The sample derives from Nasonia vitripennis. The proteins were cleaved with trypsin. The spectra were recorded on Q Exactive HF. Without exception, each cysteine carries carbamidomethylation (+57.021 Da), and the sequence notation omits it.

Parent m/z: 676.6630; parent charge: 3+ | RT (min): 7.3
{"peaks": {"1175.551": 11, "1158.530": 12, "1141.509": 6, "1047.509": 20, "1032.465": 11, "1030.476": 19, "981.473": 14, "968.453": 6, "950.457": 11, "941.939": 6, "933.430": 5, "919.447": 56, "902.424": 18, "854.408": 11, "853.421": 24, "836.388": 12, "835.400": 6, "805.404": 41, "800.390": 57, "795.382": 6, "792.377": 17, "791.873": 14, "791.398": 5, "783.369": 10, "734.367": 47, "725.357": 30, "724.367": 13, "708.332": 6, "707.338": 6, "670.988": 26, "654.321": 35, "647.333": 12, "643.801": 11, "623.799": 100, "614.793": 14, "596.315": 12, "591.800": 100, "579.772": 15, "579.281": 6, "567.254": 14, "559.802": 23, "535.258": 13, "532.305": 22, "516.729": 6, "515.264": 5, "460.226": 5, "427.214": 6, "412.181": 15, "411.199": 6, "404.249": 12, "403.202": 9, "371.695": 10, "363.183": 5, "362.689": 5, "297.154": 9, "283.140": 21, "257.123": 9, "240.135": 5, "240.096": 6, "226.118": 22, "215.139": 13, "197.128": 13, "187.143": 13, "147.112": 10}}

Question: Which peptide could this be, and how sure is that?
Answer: (+42.01)-SGNKPQAQQQNASDQKEK (prob. 99%)

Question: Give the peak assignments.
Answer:
ion	m/z
y(1)	147.112
y(3)	404.249
y(4)	532.305
y(5)	647.333
y(6)	734.367
y(7)	805.404
y(7)^2+	403.202
y(8)	919.447
y(8)^2+	460.226
y(9)	1047.509
y(10)	1175.551
y(14)^2+	800.390
b(6)	654.321
b(7)	725.357
b(7)^2+	363.183
b(8)	853.421
b(8)^2+	427.214
b(9)	981.473
y(8)-NH3	902.424
y(9)-NH3	1030.476
y(10)-NH3	1158.530
y(10)-H2O^2+	579.281
y(10)-NH3^2+	579.772
y(11)-NH3^2+	643.801
y(14)-NH3^2+	791.873
b(4)-H2O	411.199
b(4)-NH3	412.181
b(7)-H2O	707.338
b(7)-NH3	708.332
b(8)-H2O	835.400
b(8)-NH3	836.388
prec-NH3^3+	670.988
internal PQ	226.118
internal QQ	257.123
internal PQA	297.154
y(14)-NH3^2+ 13C	792.377

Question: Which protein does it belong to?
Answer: U6 snRNA-associated Sm-like protein LSm7 (100114792, A0A7M7LK10), residues 2 to 19.